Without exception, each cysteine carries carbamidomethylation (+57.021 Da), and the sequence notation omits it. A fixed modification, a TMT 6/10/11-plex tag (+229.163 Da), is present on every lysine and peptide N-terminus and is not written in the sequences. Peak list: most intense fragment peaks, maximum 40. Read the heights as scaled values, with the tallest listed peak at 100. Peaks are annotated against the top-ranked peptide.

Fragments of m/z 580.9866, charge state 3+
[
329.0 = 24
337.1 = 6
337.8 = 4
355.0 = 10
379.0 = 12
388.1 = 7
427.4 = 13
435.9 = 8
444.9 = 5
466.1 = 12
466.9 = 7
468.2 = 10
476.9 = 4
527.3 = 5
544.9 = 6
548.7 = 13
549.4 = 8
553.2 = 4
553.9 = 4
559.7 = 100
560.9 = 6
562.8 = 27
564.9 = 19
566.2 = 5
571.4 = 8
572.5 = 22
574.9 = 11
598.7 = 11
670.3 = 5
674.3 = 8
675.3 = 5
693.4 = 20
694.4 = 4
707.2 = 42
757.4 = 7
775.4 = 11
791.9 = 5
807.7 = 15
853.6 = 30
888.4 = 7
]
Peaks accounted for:
m/z 329.0: y3 +PGR
m/z 466.1: y4 +H
m/z 693.4: y7 +GGI
m/z 853.6: y8 +C
m/z 427.4: y8++
m/z 527.3: b3 +LAL
m/z 674.3: b4 +M[Oxidation]
m/z 775.4: b5 +T
m/z 888.4: b6 +L
m/z 553.2: b8++ +CG
m/z 707.2: b11++ +GIH
m/z 598.7: y11-H2O++
m/z 757.4: b5-H2O
m/z 574.9: parent-H2O+++
m/z 694.4: y7 iso1
Ranking:
1) LALM[Oxidation]TLCGGIHPGR (prob. 99%)
Mods: oxidation on M4
Chemical formula: C72[13C]4H130N21[15N]O20S2
Calculated mass: 1739.9378 Da
Error: +0.1 ppm
Explained intensity: 40%
Backbone bonds with an ion: 8 of 13
Source protein: NAD-dependent malic enzyme, mitochondrial (MAE1, P36013)
Organism: Saccharomyces cerevisiae
Order not shown by the fragments: L1-L3, G9-I10, P12-R14

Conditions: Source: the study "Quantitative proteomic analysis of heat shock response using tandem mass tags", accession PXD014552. Material from Saccharomyces cerevisiae was analysed. The sample: run type: fraction series; method: TMT 2-plex, multinotch SPS-MS3, Orbitrap Fusion; fraction: super-fraction 9. Fragments were measured at unit resolution, so match them within 0.5 m/z.